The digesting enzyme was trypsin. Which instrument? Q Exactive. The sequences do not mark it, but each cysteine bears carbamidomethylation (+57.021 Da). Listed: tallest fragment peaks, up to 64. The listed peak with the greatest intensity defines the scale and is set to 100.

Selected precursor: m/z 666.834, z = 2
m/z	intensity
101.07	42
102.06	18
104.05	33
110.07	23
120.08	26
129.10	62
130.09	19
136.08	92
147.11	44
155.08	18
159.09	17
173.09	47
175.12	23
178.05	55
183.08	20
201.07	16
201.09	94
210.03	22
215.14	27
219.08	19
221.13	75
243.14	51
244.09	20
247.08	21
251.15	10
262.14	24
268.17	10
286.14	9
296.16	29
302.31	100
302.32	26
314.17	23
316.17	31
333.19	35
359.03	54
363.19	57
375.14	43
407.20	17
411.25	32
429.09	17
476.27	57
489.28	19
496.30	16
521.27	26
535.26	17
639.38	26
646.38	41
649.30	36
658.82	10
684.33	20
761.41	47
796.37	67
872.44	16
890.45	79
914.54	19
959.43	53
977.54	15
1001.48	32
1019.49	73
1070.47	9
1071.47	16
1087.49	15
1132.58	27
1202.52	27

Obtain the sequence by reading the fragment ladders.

With m/z 666.834 and charge 2+, the precursor has a neutral mass of 1331.653 Da.

Here is the y series, read from the C-terminus and starting from water plus a proton (19.018):
y1 147.11: +128.09 = K
y2 262.14: +115.03 = D
y3 363.19: +101.05 = T
y4 476.27: +113.08 = L/I
y6 646.38: +170.11 = a gap that may be A + V, or G + L/I (this step gives no order)
y7 761.41: +115.03 = D
y8 890.45: +129.04 = E
y9 1019.49: +129.04 = E
y10 1132.58: +113.09 = L/I
From the final y ion to the whole peptide (MH+): 200.08 = a gap that may be A + E (this step gives no order)

Here is the b series, read from the N-terminus and starting from a proton (1.007):
b2 201.09: +200.08 = a gap that may be A + E (this step gives no order)
b3 314.17: +113.08 = L/I

Reading, N- to C-terminus: [200.08 Da]LEED[170.11 Da]LTDK (unresolved stretches are given as masses). Read L as L or I.

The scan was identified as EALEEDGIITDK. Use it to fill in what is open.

Gap 200.08 -> EA (200.080)
Gap 170.11 -> GI (170.106)
Whole peptide: calculated 1331.646 Da, measured 1331.653.

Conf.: 0.99
Peaks accounted for: 201.09 [b2]; 890.45 [y8]; 1019.49 [y9]; 129.10 [y1-H2O]; 476.27 [y4]; 363.19 [y3]; 761.41 [y7]; 173.09 [a2]; 147.11 [y1]; 646.38 [y6]; 1001.48 [y9-H2O]; 296.16 [b3-H2O]; 1132.58 [y10]; 262.14 [y2]; 314.17 [b3]; 183.08 [b2-H2O]; 130.09 [y1-NH3]; 102.06 [a1]; 872.44 [y8-H2O]; 286.14 [int. DGI]